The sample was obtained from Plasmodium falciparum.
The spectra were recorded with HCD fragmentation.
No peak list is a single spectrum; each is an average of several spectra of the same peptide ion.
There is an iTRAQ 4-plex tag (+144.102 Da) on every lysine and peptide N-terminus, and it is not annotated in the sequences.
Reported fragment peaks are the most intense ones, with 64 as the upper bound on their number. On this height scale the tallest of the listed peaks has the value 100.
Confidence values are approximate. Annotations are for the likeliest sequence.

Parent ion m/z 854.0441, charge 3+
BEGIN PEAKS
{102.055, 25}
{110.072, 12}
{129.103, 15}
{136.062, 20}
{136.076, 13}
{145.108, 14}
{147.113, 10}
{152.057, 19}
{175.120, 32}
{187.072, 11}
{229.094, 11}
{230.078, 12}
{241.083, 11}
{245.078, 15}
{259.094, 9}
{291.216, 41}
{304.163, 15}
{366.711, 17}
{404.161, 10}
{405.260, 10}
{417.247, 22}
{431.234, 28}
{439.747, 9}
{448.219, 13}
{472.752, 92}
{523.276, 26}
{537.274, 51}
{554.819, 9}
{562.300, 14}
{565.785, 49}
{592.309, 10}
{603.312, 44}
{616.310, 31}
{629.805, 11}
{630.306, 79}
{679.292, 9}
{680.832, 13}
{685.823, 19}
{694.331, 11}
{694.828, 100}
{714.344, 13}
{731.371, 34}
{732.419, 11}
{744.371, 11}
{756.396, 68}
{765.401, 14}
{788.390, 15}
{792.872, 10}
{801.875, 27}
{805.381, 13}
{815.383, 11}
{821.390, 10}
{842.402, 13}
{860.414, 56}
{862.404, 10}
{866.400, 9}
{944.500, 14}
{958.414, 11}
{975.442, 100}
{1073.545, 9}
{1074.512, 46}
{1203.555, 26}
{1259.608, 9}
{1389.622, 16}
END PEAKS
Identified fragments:
y1: 175.120
y2: 304.163
y3: 417.247
y5: 603.312
y6: 731.371
y7: 860.414
y8: 975.442
y9: 1074.512
y10: 1203.555
y12: 1389.622
b4: 732.419
b4++: 366.711
b5++: 431.234
b9++: 679.292
y6-NH3: 714.344
y7-H2O: 842.402
y8-NH3: 958.414
b6-H3PO4: 944.500
b6-H3PO4++: 472.752
b7-H3PO4: 1073.545
b7-H3PO4++: 537.274
b8-H3PO4++: 565.785
b9-H3PO4: 1259.608
b9-H3PO4++: 630.306
b10-H3PO4++: 694.828
b12-H3PO4++: 801.875
b13-H3PO4++: 866.400
precursor-H3PO4+++: 821.390
GE internal: 187.072
EE-H2O internal: 241.083
DE internal: 245.078
EE internal: 259.094
immonium E: 102.055
cleaved tag: 145.108
Matches:
  EKGEET(+79.97)EGEEVDEQGEIER (confidence 0.99)
Mods: phosphorylation on T6
Chemical formula: C95[13C]6H163N26[15N]2O47P
Monoisotopic mass: 2559.1105 Da
Matched intensity: 68%
Bonds covered: 12 of 18
Order not fixed by the main ion series: E1-E4, T6-E7, G8-E9, G15-E16